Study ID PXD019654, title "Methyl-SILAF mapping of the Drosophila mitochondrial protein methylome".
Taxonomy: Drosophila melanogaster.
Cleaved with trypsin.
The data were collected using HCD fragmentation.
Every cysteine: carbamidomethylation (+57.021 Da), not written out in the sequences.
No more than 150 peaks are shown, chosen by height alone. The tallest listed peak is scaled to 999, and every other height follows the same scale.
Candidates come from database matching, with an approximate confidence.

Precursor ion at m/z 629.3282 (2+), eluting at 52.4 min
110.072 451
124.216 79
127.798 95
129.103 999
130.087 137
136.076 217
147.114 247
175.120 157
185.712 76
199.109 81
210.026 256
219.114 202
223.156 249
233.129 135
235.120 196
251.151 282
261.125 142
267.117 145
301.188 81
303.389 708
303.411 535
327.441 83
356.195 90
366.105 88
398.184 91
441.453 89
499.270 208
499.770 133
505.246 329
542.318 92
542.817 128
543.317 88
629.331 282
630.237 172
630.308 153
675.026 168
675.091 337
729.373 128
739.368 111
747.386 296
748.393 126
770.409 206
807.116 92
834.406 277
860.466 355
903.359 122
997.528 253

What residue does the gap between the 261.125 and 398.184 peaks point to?
The gap amounts to 137.059; the matching residue is histidine (H) at residue mass 137.059.

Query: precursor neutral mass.
Neutral mass = 2 × (m/z − 1.00728) = 1256.642 Da.

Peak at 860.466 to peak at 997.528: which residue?
Observed difference: 137.062. Matching residue: histidine (H). Residue mass: 137.059.

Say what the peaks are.
- y1 +K, 147.114
- y4 +PTC, 505.246
- y6 +NK, 747.386
- y7 +I, 860.466
- y8 +H, 997.528
- y8++, 499.270
- b2 +YP, 261.125
- b3 +H, 398.184
- y1-H2O, 129.103
- y1-NH3, 130.087
- y6-H2O, 729.373
- a2, 233.129
- precursor++, 629.331
- immonium H, 110.072
- immonium Y, 136.076
- y8++ isotope, 499.770
- y6 isotope, 748.393

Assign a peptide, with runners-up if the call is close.
YPHINKPTCK
Estimated confidence: 98%

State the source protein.
SD01848p (CPT2, Q8MQY1), residues 483 to 492.

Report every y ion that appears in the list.
y1, y4, y6, y7 and y8.